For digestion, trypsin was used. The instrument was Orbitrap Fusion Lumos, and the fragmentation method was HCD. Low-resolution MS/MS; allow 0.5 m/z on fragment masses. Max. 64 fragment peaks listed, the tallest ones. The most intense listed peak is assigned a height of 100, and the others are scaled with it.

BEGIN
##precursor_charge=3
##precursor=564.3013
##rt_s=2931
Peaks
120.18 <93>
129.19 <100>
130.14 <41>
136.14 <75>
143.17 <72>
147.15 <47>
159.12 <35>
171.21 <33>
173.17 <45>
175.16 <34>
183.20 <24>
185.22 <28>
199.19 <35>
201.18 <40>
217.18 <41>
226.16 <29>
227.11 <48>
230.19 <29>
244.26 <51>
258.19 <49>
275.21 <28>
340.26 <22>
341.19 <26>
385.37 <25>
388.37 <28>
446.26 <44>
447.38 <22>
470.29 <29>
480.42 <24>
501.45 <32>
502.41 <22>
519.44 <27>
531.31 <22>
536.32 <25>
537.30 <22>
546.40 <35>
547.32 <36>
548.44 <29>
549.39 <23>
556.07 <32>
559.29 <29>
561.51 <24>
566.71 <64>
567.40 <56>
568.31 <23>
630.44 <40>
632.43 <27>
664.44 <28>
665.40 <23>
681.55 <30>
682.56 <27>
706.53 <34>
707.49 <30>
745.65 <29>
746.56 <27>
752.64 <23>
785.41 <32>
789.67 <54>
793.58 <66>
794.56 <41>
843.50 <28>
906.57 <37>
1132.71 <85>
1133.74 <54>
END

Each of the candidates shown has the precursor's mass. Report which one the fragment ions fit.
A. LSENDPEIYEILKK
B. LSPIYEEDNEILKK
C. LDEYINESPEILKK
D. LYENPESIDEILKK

LSENDPEIYEILKK, listed as A.

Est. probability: 99%
What each peak is: 136.14 imm Y; 147.15 y(1); 173.17 a(2); 183.20 b(2)-H2O; 201.18 b(2); 275.21 y(2); 388.37 y(3); 501.45 y(4); 531.31 b(9)++ or a(5); 559.29 b(5); 566.71 y(9)++; 630.44 y(5); 681.55 y(11)++; 785.41 b(7); 789.67 y(13)++; 793.58 y(6); 794.56 y(6) iso1; 906.57 y(7); 1132.71 y(9); 1133.74 y(9) iso1